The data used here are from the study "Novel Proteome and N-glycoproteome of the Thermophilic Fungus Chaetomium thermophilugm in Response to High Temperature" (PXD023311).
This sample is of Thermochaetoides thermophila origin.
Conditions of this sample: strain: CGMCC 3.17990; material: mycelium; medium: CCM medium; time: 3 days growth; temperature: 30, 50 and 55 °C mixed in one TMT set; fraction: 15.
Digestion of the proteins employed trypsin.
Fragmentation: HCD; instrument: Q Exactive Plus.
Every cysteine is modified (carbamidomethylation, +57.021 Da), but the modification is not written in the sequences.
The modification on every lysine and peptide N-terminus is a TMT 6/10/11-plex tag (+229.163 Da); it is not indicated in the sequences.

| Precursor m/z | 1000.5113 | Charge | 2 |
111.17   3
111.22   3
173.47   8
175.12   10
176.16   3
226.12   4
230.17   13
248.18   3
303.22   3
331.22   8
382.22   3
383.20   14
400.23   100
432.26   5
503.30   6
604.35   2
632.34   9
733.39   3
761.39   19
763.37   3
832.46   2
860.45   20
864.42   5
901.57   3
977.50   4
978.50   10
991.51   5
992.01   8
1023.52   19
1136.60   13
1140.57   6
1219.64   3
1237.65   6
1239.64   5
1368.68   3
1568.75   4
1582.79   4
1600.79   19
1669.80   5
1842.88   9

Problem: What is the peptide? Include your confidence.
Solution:
1) TTAEEVYLTFTDPQR [99%]

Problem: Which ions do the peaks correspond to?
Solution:
* 175.12 = y(1)
* 226.12 = int(PQ)
* 230.17 = cleaved tag
* 303.22 = a(1)
* 331.22 = b(1)
* 382.22 = y(3)-H2O
* 383.20 = y(3)-NH3
* 400.23 = y(3)
* 432.26 = b(2)
* 503.30 = b(3)
* 604.35 = a(4)
* 632.34 = b(4)
* 733.39 = a(5)
* 761.39 = b(5)
* 763.37 = y(6)
* 832.46 = a(6)
* 860.45 = b(6)
* 864.42 = y(7)
* 977.50 = y(8)
* 991.51 = precursor-H2O++
* 992.01 = precursor-H2O++ iso1
* 1023.52 = b(7)
* 1136.60 = b(8)
* 1140.57 = y(9)
* 1219.64 = b(9)-H2O
* 1237.65 = b(9)
* 1239.64 = y(10)
* 1368.68 = y(11)
* 1568.75 = y(13)
* 1582.79 = b(12)-H2O
* 1600.79 = b(12)
* 1669.80 = y(14)

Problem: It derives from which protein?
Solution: Putative chaperone binding protein (CTHT_0043630, G0S8W2, Chaetomium thermophilum), residues 207 to 221.

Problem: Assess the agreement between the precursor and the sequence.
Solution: We calculate m/z 1000.5123, so the error is -1.0 ppm.

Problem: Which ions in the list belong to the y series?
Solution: y1, y3, y6, y7, y8, y9, y10, y11, y13 and y14.

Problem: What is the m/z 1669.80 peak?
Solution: m/z 1669.80, ion y(14), the last 14 residues (TAEEVYLTFTDPQR), charge 1+.